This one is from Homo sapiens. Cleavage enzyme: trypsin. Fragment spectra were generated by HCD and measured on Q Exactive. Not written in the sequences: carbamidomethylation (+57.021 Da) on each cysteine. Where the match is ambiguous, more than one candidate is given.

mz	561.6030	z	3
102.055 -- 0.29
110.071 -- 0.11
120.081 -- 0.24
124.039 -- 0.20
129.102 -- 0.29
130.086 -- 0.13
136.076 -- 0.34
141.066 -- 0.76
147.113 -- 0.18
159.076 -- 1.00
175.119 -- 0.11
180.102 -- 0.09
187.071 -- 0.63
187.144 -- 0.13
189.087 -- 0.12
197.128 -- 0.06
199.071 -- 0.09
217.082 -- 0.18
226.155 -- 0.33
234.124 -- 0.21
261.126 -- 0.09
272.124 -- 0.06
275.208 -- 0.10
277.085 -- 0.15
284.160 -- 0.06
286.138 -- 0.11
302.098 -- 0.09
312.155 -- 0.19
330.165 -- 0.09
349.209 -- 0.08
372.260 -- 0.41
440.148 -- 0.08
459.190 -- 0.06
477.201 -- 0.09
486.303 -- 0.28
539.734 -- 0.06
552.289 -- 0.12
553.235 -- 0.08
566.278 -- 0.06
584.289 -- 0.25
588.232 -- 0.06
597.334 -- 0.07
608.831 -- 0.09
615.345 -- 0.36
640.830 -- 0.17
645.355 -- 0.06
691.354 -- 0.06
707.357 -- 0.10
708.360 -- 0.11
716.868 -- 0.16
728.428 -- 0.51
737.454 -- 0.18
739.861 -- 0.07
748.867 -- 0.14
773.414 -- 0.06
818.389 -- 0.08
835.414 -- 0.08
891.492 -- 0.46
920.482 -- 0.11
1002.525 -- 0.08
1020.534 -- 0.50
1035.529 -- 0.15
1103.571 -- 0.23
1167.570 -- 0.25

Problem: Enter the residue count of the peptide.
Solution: Its length is 14 residues.

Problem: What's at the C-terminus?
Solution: K, that is, lysine.

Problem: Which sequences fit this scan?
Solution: GEDTLM(ox)EYLENPKK - 0.99

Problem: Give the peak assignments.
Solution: [(102.055, "immonium E"), (129.102, "y1-H2O"), (130.086, "y1-NH3"), (136.076, "immonium Y"), (147.113, "y1"), (159.076, "a2"), (187.071, "b2"), (189.087, "int(DT-CO)"), (199.071, "int(DT-H2O)"), (217.082, "int(DT)"), (226.155, "int(PK)"), (261.126, "int(LM(ox))"), (275.208, "y2"), (277.085, "int(M(ox)E)"), (302.098, "b3"), (312.155, "int(DTL-H2O)"), (330.165, "int(DTL)"), (372.260, "y3"), (440.148, "int(M(ox)EY)"), (477.201, "int(DTLM(ox))"), (486.303, "y4"), (552.289, "y9-CH4SO++"), (553.235, "int(LM(ox)EY)"), (584.289, "y9++"), (597.334, "y5-H2O"), (608.831, "y10-CH4SO++"), (615.345, "y5"), (640.830, "y10++"), (691.354, "y11++"), (716.868, "y12-CH4SO++"), (728.428, "y6"), (739.861, "y12-H2O++"), (748.867, "y12++"), (891.492, "y7"), (1002.525, "y8-H2O"), (1020.534, "y8"), (1103.571, "y9-CH4SO"), (1167.570, "y9")]

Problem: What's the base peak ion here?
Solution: The ion at m/z 159.076 is a2, corresponding to the first 2 residues (GE), charge 1+, minus CO.

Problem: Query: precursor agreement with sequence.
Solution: Against the calculated m/z of 561.6029, the error is +0.2 ppm.